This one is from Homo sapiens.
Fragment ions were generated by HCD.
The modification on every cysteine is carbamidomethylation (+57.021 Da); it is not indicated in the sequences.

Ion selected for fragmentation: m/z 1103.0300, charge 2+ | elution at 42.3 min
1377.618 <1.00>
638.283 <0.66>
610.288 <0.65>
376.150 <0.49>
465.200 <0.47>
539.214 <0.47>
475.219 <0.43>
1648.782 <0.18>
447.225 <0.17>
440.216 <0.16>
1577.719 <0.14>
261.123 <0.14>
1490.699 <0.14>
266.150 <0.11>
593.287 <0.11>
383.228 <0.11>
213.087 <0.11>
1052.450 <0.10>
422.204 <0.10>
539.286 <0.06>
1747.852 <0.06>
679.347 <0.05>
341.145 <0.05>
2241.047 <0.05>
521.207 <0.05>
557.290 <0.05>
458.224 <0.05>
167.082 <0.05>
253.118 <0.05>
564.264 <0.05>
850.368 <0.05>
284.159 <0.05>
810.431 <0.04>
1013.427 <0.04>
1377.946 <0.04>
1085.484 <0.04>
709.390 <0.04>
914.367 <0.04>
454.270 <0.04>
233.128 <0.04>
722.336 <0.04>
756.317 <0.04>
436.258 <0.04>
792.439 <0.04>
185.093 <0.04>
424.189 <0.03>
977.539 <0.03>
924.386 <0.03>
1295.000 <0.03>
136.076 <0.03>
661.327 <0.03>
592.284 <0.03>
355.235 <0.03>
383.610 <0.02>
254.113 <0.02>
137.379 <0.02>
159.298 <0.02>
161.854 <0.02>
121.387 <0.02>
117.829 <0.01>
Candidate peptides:
1. SSPSVVASLPLDQSDEGSSSQK [0.90]
Chemical formula: C90H149N25O39
Matched intensity: 35%
Observed mass: 2204.045 Da
Residues whose order the peaks leave open: S1-V5, P10-D12, S14-D15, G17-K22
Ions assigned: b_3-H2O+ 254.113 | PSV-H2O internal 266.150 | PSV internal 284.159 | b_4-H2O+ 341.145 | PSVV internal 383.228 | b_5-H2O+ 440.216 | PSVVA internal 454.270 | b_5+ 458.224 | b_6-H2O+ 539.286 | b_6+ 557.290 | y_6+ 593.287 | y_7+ 722.336 | b_9-H2O+ 810.431 | y_9+ 924.386 | y_10+ 1052.450 | y_13+ 1377.618 | y_14+ 1490.699 | y_15+ 1577.719 | y_16+ 1648.782 | y_17+ 1747.852